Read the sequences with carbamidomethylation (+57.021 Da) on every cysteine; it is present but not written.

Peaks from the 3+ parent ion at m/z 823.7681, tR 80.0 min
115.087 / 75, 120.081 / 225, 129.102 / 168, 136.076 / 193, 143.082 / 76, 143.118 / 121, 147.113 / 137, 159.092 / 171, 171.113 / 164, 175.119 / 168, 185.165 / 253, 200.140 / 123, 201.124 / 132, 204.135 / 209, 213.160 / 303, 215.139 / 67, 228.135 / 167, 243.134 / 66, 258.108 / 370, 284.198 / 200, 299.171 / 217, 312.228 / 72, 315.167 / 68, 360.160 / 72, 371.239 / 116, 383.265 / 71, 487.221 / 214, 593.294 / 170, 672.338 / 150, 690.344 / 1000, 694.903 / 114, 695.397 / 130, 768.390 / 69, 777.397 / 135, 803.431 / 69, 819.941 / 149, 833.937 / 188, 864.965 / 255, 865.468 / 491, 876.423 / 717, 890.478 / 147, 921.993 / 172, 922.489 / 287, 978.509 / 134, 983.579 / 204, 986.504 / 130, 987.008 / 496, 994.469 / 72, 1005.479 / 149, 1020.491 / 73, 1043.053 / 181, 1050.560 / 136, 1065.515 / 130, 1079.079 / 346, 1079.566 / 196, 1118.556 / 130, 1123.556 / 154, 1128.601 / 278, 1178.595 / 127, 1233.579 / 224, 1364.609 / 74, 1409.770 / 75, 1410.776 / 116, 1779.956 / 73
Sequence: AADLDKEERPEVLSLLPPYEGK
Probability correct: 0.90
PTMs: none
Elemental formula: C110H177N27O37
Calculated mass: 2468.2799 Da
Mass error: +1.1 ppm
Matched intensity: 29%
Precursor neutral mass: 2468.282 Da
Residues whose order the peaks leave open: L4-S14, P18-E20
Peak identities: 115.09 a2, 129.10 y1-H2O, 136.08 immonium Y, 143.08 b2, 147.11 y1, 204.14 y2, 258.11 b3, 315.17 y3-H2O, 487.22 PPYE internal, 593.29 y5, 672.34 y6-H2O, 690.34 y6, 768.39 b14-H2O++, 777.40 b14++, 803.43 y7, 833.94 b15++, 890.48 b16++, 1779.96 b16
Probable second peptide in the scan: AVLMDLEPGTMDSIR (2+, m/z 824.41): 171.11 b2, 175.12 y1, 284.20 b3, 876.42 y8, 1118.56 y10, 1233.58 y11

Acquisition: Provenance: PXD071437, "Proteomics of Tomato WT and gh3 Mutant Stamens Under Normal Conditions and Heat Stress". Organism: Solanum lycopersicum. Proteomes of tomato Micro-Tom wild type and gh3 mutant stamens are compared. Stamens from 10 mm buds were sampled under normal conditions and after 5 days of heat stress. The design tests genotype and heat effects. Proteins were subjected to digestion with trypsin. Instrument | Q Exactive.